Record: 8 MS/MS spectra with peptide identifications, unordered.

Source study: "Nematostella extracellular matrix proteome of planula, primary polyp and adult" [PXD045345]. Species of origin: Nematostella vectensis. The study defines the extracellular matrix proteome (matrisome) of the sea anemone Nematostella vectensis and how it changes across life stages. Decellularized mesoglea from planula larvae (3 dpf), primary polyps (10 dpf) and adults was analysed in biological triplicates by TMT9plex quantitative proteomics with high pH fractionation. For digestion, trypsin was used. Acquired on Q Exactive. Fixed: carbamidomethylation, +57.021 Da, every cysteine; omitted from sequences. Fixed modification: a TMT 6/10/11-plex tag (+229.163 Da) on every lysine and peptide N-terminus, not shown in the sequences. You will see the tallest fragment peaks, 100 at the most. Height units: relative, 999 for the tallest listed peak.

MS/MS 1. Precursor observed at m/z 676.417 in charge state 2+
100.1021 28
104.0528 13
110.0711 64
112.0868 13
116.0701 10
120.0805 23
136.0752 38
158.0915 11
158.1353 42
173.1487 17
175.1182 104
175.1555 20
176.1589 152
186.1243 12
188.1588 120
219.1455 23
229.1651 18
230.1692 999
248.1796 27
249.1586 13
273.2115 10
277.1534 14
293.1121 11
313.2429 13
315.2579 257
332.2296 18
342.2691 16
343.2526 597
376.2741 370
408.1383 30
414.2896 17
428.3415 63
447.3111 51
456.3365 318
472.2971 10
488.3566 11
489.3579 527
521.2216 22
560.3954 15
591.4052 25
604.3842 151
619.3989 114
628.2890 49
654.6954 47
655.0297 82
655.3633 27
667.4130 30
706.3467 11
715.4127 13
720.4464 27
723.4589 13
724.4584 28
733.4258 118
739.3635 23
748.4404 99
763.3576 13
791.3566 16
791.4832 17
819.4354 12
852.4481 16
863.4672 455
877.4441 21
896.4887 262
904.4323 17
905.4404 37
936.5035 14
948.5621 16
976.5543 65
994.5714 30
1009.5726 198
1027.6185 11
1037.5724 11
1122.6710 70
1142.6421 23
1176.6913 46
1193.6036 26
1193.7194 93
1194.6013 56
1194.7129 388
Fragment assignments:
- intact tag, 230.1692
- b1, 343.2526
- y2, 489.3579
- b5, 863.4672
- y1, 376.2741
- b2, 456.3365
- y5, 896.4887
- a1, 315.2579
- y6, 1009.5726
- y3, 604.3842
- y4, 733.4258
- b3, 619.3989
- b4, 748.4404
- b6, 976.5543
- a2, 428.3415
- Y immonium, 136.0752
- int YED, 408.1383
- parent-H2O 2+, 667.4130
- a4, 720.4464
- a3, 591.4052
- int IYED, 521.2216
- a6, 948.5621
- int IY, 277.1534
- int IY-CO, 249.1586
- y4-H2O, 715.4127
- int YE, 293.1121
Rank 1: LIYEDIK
ID confidence: 99%
Elemental formula: C58[13C]8H108N10[15N]2O17; Explained intensity: 70%; Protein: Nicastrin (NEMVEDRAFT_v1g244413, A7SD25); Species: Nematostella vectensis; Residues whose order the peaks leave open: none

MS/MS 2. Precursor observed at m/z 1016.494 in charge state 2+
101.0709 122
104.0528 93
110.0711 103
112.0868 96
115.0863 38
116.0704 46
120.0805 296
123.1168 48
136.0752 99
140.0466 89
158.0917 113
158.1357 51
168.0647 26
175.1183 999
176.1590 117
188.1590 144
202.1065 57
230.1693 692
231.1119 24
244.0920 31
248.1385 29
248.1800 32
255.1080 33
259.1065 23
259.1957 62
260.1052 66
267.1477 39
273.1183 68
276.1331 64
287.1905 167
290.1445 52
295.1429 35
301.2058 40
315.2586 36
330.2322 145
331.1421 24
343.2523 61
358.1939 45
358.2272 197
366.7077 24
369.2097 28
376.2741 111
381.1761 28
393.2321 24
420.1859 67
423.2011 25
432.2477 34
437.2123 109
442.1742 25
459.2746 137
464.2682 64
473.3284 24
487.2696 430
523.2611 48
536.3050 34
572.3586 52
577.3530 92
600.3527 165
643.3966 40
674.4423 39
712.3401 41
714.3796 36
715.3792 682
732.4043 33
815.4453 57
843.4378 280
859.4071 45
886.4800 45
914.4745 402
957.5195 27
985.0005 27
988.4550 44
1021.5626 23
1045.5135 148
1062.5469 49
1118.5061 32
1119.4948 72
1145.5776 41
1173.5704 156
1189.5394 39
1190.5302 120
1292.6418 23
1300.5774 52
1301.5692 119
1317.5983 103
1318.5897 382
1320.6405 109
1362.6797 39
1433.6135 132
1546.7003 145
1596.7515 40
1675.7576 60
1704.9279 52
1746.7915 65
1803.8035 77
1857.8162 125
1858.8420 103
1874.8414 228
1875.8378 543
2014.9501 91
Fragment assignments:
- y1, 175.1183
- intact tag, 230.1693
- b5, 715.3792
- b3, 487.2696
- b7, 914.4745
- F immonium, 120.0805
- b6, 843.4378
- b2, 358.2272
- b1, 287.1905
- b4, 600.3527
- b9, 1173.5704
- b8, 1045.5135
- a2, 330.2322
- a3, 459.2746
- Q immonium, 101.0709
- y1-NH3, 158.0917
- y3, 437.2123
- b10, 1320.6405
- y10, 1317.5983
- R-NH3 immonium, 112.0868
- M immonium, 104.0528
- y2-NH3, 273.1183
- y3-NH3, 420.1859
- int MQ, 260.1052
- int QF, 276.1331
- a1, 259.1957
- a6, 815.4453
- a4, 572.3586
- y10-NH3, 1300.5774
- y2, 290.1445
- y6, 859.4071
- a7, 886.4800
- a9, 1145.5776
- y5, 712.3401
- y9, 1189.5394
- int FF-CO, 267.1477
- int FF, 295.1429
- y8, 1118.5061
- int DQ, 244.0920
- int QF-CO, 248.1385
- int QFF, 423.2011
- int QAM, 331.1421
- a10, 1292.6418
Rank 1: GAELDQAMQFFQFDR
ID confidence: 99%
Elemental formula: C88[13C]4H135N22[15N]O27S; Explained intensity: 60%; Protein: Spectrin beta chain (NEMVEDRAFT_v1g165235, A7S1C0); Species: Nematostella vectensis; Residues whose order the peaks leave open: F11-Q12

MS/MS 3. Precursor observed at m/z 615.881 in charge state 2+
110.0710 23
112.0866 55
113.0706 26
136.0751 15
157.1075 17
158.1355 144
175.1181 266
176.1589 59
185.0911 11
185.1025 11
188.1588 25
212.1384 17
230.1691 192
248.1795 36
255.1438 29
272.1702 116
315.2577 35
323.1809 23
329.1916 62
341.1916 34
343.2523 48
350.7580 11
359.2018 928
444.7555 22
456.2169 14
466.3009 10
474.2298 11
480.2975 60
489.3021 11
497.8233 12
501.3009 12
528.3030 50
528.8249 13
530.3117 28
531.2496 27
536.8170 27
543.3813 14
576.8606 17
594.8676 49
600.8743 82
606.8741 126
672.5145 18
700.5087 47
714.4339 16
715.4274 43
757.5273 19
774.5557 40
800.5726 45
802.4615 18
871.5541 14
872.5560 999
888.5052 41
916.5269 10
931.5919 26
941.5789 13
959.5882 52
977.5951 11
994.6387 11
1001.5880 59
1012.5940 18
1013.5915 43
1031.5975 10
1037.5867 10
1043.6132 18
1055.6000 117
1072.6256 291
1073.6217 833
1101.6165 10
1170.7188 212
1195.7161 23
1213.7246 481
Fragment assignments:
- b4, 872.5560
- y3, 359.2018
- y1, 175.1181
- intact tag, 230.1691
- parent-H2O 2+, 606.8741
- y2, 272.1702
- b5 2+, 480.2975
- R-NH3 immonium, 112.0866
- b5, 959.5882
- b1, 343.2523
- b2, 700.5087
- y6, 888.5052
- a1, 315.2577
- y3-H2O, 341.1916
- y2-NH3, 255.1438
- int KGD, 530.3117
- y5, 531.2496
- a5, 931.5919
- y6 2+, 444.7555
- b3, 757.5273
- a2, 672.5145
- y1-H2O, 157.1075
- y4-H2O, 456.2169
- b5-H2O, 941.5789
- b6 2+, 528.8249
- int SP, 185.0911
- y4, 474.2298
Rank 1: LKGDSPR
ID confidence: 99%
Elemental formula: C48[13C]8H97N13[15N]2O15; Explained intensity: 51%; Protein: Uncharacterized protein (NEMVEDRAFT_v1g243682, A7S917); Species: Nematostella vectensis; Residues whose order the peaks leave open: none

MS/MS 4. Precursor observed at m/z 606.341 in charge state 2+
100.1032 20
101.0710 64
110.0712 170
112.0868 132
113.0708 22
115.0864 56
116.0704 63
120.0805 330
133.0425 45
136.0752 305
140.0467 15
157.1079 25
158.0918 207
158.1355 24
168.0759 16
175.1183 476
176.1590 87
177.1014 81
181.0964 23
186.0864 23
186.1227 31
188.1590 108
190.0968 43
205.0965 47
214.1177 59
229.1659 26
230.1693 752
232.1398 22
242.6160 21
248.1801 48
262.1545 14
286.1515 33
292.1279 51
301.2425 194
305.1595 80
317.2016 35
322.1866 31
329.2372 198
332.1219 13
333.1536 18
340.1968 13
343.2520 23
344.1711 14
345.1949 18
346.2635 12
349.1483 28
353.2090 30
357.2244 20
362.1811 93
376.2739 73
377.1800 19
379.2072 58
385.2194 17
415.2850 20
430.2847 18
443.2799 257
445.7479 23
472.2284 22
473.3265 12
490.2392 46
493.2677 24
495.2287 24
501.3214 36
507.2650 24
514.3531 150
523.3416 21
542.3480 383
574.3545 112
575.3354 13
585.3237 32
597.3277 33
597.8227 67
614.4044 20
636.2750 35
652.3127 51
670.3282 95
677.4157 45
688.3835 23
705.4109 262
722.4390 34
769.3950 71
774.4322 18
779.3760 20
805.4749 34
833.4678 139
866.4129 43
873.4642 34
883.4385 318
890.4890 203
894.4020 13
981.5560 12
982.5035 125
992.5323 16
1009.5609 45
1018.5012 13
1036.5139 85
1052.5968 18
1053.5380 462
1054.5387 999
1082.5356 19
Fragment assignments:
- intact tag, 230.1693
- y1, 175.1183
- b3, 542.3480
- F immonium, 120.0805
- y7, 883.4385
- Y immonium, 136.0752
- b4, 705.4109
- b2, 443.2799
- y1-NH3, 158.0918
- b6, 890.4890
- b1, 329.2372
- a1, 301.2425
- a3, 514.3531
- b5, 833.4678
- R-NH3 immonium, 112.0868
- y5, 670.3282
- y3-NH3, 362.1811
- int GF-CO, 177.1014
- y2-NH3, 305.1595
- y6, 769.3950
- parent-NH3 2+, 597.8227
- Q immonium, 101.0710
- int NV, 214.1177
- y3, 379.2072
- int YQ, 292.1279
- int GF, 205.0965
- y4-NH3, 490.2392
- a4, 677.4157
- y7-NH3, 866.4129
- a5, 805.4749
- b6-NH3, 873.4642
- parent-H2O 2+, 597.3277
- int NV-CO, 186.1227
- y2, 322.1866
- int YQG, 349.1483
- y1-H2O, 157.1079
- y4, 507.2650
- int QG, 186.0864
- b4-NH3, 688.3835
- a2, 415.2850
- int NVY, 377.1800
- int QGF, 333.1536
Rank 1: VNVYQGFR
ID confidence: 99%
Elemental formula: C53[13C]4H87N14[15N]O14; Explained intensity: 62%; Protein: CYRIA/CYRIB Rac1 binding domain-containing protein (NEMVEDRAFT_v1g242616, A7S3J0); Species: Nematostella vectensis; Residues whose order the peaks leave open: none

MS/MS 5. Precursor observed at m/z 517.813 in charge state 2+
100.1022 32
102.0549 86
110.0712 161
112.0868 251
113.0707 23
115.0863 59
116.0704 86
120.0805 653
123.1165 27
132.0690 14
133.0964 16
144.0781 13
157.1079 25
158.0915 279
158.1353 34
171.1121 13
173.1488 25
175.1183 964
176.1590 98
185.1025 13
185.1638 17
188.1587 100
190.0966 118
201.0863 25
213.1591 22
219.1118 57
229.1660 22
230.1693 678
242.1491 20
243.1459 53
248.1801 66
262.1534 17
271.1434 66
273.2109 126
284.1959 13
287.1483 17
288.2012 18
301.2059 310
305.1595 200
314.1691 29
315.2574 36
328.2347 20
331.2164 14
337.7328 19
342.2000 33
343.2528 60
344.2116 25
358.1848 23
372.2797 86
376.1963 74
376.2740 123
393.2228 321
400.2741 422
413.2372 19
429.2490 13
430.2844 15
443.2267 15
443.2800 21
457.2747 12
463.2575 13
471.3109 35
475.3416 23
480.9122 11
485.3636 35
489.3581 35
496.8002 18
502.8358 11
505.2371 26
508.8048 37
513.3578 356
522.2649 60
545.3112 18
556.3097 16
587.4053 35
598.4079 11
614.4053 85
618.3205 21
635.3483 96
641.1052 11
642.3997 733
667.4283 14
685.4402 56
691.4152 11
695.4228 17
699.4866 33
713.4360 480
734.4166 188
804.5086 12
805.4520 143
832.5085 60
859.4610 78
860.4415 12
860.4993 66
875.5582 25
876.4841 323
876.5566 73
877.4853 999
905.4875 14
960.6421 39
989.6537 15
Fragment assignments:
- y1, 175.1183
- b4, 642.3997
- intact tag, 230.1693
- F immonium, 120.0805
- b5, 713.4360
- b2, 400.2741
- b3, 513.3578
- y3, 393.2228
- b1, 301.2059
- y1-NH3, 158.0915
- R-NH3 immonium, 112.0868
- y2-NH3, 305.1595
- y6, 734.4166
- a1, 273.2109
- y5, 635.3483
- a2, 372.2797
- E immonium, 102.0549
- a4, 614.4053
- y3-NH3, 376.1963
- b6, 860.4993
- a6, 832.5085
- y4, 522.2649
- int AF, 219.1118
- a5, 685.4402
- parent-H2O 2+, 508.8048
- a3, 485.3636
- int VIE, 342.2000
- int IEA, 314.1691
- y4-NH3, 505.2371
- int EA, 201.0863
- y1-H2O, 157.1079
- int VI, 213.1591
- y5-NH3, 618.3205
- int VIEA, 413.2372
- b5-H2O, 695.4228
- int VI-CO, 185.1638
Rank 1: AVIEAFR
ID confidence: 99%
Elemental formula: C45[13C]4H80N11[15N]O12; Explained intensity: 66%; Protein: alpha-1,2-Mannosidase (NEMVEDRAFT_v1g13029, A7T0F0); Species: Nematostella vectensis; Residues whose order the peaks leave open: none

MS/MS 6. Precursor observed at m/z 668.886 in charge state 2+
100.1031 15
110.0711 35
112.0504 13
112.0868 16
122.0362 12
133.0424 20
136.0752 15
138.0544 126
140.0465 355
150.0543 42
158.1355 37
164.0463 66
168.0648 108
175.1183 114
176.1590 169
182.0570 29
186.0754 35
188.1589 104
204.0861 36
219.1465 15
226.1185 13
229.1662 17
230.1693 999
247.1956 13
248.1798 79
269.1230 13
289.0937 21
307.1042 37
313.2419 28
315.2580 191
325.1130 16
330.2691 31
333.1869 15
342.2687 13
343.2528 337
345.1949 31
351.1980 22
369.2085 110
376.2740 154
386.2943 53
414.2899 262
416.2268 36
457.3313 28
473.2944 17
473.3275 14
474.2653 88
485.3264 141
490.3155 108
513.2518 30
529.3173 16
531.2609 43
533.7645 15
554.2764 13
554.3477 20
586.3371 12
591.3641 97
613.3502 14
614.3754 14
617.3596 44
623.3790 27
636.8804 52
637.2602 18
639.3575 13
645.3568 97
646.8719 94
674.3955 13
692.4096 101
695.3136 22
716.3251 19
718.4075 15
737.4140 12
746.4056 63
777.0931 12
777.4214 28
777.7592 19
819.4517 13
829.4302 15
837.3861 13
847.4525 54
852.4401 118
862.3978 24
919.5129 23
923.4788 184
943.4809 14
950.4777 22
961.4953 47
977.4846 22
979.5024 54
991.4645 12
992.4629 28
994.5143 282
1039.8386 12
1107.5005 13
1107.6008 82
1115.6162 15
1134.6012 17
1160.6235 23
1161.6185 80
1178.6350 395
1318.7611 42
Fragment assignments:
- intact tag, 230.1693
- b1, 343.2528
- y7, 994.5143
- b2, 414.2899
- a1, 315.2580
- y6, 923.4788
- y1, 376.2740
- b3, 485.3264
- y5, 852.4401
- y2, 490.3155
- y4, 692.4096
- y3, 591.3641
- b4, 645.3568
- b5, 746.4056
- b6, 847.4525
- a2, 386.2943
- b7, 961.4953
- a4, 617.3596
- a3, 457.3313
- y7-NH3, 977.4846
- C(cam) immonium, 133.0424
- y2-NH3, 473.2944
- a5, 718.4075
- b7-H2O, 943.4809
- a6, 819.4517
- y4-H2O, 674.3955
Rank 1: LAACTTNK
ID confidence: 99%
Elemental formula: C51[13C]8H103N13[15N]2O17S; Explained intensity: 51%; Protein: Kazal-like domain-containing protein (NEMVEDRAFT_v1g44446, A7T964); Species: Nematostella vectensis; Residues whose order the peaks leave open: none

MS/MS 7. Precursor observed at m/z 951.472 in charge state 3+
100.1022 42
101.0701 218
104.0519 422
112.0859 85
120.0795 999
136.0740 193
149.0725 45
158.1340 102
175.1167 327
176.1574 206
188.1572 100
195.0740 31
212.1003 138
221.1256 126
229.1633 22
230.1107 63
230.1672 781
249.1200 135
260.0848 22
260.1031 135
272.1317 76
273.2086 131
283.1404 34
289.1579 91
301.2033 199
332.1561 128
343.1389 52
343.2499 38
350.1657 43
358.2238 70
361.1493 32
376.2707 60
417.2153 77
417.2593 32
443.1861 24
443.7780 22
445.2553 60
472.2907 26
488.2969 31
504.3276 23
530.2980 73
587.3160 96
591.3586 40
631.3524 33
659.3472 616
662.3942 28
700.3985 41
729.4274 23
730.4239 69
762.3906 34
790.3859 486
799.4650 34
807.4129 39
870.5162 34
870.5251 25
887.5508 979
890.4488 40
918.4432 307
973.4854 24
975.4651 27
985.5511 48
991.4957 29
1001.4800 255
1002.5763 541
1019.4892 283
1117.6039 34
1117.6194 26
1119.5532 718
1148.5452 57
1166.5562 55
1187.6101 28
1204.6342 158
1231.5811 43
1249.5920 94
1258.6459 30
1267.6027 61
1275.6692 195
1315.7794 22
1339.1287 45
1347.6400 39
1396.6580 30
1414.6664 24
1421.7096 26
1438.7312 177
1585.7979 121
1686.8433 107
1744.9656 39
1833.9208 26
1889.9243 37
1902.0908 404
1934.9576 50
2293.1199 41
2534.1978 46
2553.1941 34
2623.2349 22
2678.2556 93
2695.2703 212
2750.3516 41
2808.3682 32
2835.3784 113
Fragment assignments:
- F immonium, 120.0795
- y5, 887.5508
- intact tag, 230.1672
- b5, 659.3472
- y6, 1002.5763
- b6, 790.3859
- M immonium, 104.0519
- y1, 175.1167
- b7, 918.4432
- b8, 1019.4892
- b8-H2O, 1001.4800
- Q immonium, 101.0701
- b1, 301.2033
- y9, 1275.6692
- Y immonium, 136.0740
- y10, 1438.7312
- y8, 1204.6342
- int QT-H2O, 212.1003
- int MQ, 260.1031
- int TF, 249.1200
- a1, 273.2086
- int TFT-H2O, 332.1561
- int TF-CO, 221.1256
- y11, 1585.7979
- y12, 1686.8433
- b10-H2O, 1249.5920
- y2, 289.1579
- R-NH3 immonium, 112.0859
- y3, 417.2153
- y2-NH3, 272.1317
- y4, 530.2980
- b2, 358.2238
- int QT, 230.1107
- b10, 1267.6027
- b3, 445.2553
- b9-H2O, 1148.5452
- b9, 1166.5562
- int MQT-H2O, 343.1389
- y14, 1934.9576
- y6-NH3, 985.5511
- y20-H2O, 2534.1978
- int TFT, 350.1657
- y17, 2293.1199
- a7, 890.4488
- y7, 1117.6039
- a6, 762.3906
- a5, 631.3524
- a3, 417.2593
- int MQT, 361.1493
- y9-NH3, 1258.6459
- b11-H2O, 1396.6580
- a8, 991.4957
- y8-NH3, 1187.6101
- y13, 1833.9208
- y10-NH3, 1421.7096
- y5-NH3, 870.5251
- b11, 1414.6664
- int GSD, 260.0848
Rank 1: AGSDVMQTFTFYASDDKLQNR
ID confidence: 99%
Elemental formula: C119[13C]8H196N30[15N]2O40S; Explained intensity: 75%; Protein: Hcy-binding domain-containing protein (NEMVEDRAFT_v1g236455, A7RLS1); Species: Nematostella vectensis; Residues whose order the peaks leave open: none

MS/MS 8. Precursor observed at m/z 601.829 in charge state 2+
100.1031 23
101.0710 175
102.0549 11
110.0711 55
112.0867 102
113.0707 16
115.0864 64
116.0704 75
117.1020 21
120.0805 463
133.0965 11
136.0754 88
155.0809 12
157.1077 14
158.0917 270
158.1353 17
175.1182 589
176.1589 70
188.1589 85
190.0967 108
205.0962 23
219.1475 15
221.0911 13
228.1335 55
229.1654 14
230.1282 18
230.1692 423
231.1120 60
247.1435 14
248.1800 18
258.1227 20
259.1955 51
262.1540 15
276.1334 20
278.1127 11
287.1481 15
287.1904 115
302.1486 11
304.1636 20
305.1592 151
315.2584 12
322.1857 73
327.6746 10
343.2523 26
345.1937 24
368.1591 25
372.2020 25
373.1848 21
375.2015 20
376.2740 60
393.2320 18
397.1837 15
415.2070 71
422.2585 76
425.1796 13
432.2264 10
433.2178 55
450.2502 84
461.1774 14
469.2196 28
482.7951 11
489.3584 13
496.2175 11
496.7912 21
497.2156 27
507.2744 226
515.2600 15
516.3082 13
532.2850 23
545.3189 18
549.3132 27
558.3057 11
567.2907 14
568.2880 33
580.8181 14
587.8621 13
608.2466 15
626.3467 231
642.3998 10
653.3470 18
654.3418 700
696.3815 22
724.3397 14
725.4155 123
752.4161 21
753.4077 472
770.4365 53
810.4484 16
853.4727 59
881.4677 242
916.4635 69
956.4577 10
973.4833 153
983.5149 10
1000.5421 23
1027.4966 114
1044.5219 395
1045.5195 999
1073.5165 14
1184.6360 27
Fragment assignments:
- b4, 654.3418
- y1, 175.1182
- b5, 753.4077
- F immonium, 120.0805
- intact tag, 230.1692
- y1-NH3, 158.0917
- b6, 881.4677
- a4, 626.3467
- b3, 507.2744
- Q immonium, 101.0710
- y2-NH3, 305.1592
- a5, 725.4155
- b1, 287.1904
- R-NH3 immonium, 112.0867
- Y immonium, 136.0754
- b2, 450.2502
- a2, 422.2585
- y2, 322.1857
- y7, 916.4635
- a6, 853.4727
- int VQ, 228.1335
- y3-NH3, 433.2178
- a1, 259.1955
- y4, 549.3132
- int YGF, 368.1591
- y4-NH3, 532.2850
- int GF, 205.0962
- y5, 696.3815
- int GFV, 304.1636
- int FVQ, 375.2015
- int QF, 276.1334
- int FV-CO, 219.1475
- y1-H2O, 157.1077
- int FV, 247.1435
- int YG, 221.0911
Rank 1: GYGFVQFR
ID confidence: 99%
Elemental formula: C55[13C]4H84N13[15N]O13; Explained intensity: 62%; Protein: RRM domain-containing protein (NEMVEDRAFT_v1g216000, A7SQW0); Species: Nematostella vectensis; Residues whose order the peaks leave open: none